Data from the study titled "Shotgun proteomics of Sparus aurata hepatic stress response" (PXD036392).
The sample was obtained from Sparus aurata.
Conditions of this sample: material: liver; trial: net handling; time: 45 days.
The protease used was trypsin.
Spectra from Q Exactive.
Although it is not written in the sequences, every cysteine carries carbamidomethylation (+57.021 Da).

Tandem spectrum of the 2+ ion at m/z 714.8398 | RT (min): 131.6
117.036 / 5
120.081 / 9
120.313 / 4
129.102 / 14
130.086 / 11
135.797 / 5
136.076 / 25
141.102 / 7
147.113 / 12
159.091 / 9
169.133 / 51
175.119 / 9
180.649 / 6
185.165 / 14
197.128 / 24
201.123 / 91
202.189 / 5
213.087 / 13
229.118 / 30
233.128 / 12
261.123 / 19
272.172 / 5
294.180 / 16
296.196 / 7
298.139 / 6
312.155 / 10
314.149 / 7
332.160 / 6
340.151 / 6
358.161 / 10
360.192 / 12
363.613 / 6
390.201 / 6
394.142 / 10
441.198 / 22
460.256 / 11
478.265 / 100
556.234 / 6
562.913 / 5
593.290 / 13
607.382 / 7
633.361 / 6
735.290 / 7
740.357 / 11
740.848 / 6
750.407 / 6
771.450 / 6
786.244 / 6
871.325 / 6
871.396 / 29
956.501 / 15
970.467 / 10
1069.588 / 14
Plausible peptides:
* DLETVMFDPSFK, probability 99%
Mods: none
Mass error: +0.5 ppm
Matched intensity: 55%
Species: Sparus aurata
Peak assignments: 147.11 [y(1)] | 294.18 [y(2)] | 478.27 [y(4)] | 593.29 [y(5)] | 740.36 [y(6)] | 871.40 [y(7)] | 970.47 [y(8)] | 229.12 [b(2)] | 358.16 [b(3)] | 129.10 [y(1)-18] | 130.09 [y(1)-17] | 460.26 [y(4)-18] | 340.15 [b(3)-18] | 441.20 [b(4)-18] | 201.12 [a(2)] | 213.09 [int(DP)] | 332.16 [int(TVM)] | 394.14 [int(MFD)] | 120.08 [immonium F]
Looks chimeric with: YPVLGEYYALLK (2+), giving 261.12 [b(2)] | 360.19 [b(3)] | 607.38 [y(5)] | 956.50 [y(8)] | 1069.59 [y(9)]